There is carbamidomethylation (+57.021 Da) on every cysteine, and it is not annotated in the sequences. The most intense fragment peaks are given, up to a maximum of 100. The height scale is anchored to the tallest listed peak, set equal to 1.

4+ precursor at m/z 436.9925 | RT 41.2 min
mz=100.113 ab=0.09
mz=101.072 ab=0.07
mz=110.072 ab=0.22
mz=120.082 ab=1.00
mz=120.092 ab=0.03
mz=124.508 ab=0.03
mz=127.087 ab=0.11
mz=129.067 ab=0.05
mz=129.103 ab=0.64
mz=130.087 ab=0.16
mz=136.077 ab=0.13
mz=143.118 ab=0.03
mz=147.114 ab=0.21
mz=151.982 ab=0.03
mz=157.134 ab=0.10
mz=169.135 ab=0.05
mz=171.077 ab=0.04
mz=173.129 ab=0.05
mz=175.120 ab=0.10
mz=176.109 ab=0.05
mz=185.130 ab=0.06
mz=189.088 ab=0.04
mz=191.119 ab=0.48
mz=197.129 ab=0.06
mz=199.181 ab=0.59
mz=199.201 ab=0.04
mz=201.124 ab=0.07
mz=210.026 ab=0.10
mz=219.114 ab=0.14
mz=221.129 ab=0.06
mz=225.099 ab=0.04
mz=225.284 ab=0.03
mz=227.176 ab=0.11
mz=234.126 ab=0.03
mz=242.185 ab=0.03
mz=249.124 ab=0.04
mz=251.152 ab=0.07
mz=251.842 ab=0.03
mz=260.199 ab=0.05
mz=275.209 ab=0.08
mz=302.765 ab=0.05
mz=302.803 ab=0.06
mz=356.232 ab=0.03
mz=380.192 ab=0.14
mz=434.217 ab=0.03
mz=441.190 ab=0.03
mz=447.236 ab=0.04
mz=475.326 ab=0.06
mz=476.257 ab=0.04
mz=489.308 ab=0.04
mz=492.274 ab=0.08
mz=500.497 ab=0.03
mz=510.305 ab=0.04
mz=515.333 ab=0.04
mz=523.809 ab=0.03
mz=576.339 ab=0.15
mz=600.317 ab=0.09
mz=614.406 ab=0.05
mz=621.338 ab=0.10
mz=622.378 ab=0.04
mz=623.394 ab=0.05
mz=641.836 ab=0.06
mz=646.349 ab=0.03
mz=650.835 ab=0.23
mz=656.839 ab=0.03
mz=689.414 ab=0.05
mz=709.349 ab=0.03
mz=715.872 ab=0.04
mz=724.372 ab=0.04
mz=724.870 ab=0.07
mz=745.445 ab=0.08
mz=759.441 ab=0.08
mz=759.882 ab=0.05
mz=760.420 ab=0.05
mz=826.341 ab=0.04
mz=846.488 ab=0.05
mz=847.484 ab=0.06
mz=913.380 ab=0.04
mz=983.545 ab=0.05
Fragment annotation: y1 +K 147.114, y2 +K 275.209, y4 +SL 475.326, y6 +HF 759.441, y7 +S 846.488, y8 +H 983.545, y8²⁺ 492.274, y10²⁺ +SE 600.317, y11²⁺ +T 650.835, y12²⁺ +F 724.372, y13²⁺ +A 759.882, b2 +LI 227.176, y1-H2O 129.103, y1-NH3 130.087, y11-H2O²⁺ 641.836, a2 199.181, internal IA-CO 157.134, internal TS-H2O 171.077, internal SL-CO 173.129, internal IA 185.130, internal TS 189.088, internal AF-CO 191.119, internal SL 201.124, internal AF 219.114, internal FT-CO 221.129, internal HS 225.099, internal LK 242.185, internal FT 249.124, immonium H 110.072, immonium F 120.082, y12²⁺ isotope 724.870
Call: LIAFTSEHSHFSLKK
Confidence: 99%
Alternatives: none found
Modified residues: none
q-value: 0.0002
Precursor neutral mass: 1743.941 Da
Probable second peptide in the scan: LHEIQISTGAIK (3+, m/z 437.26): b2 251.152, y2 260.199, b3 380.192, y5 489.308, y6 576.339, b5 621.338

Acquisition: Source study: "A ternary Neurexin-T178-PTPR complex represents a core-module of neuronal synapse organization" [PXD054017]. Organisms in this study: Mus musculus and Rattus norvegicus. Proteins were subjected to digestion with trypsin. Fragmentation was done with HCD.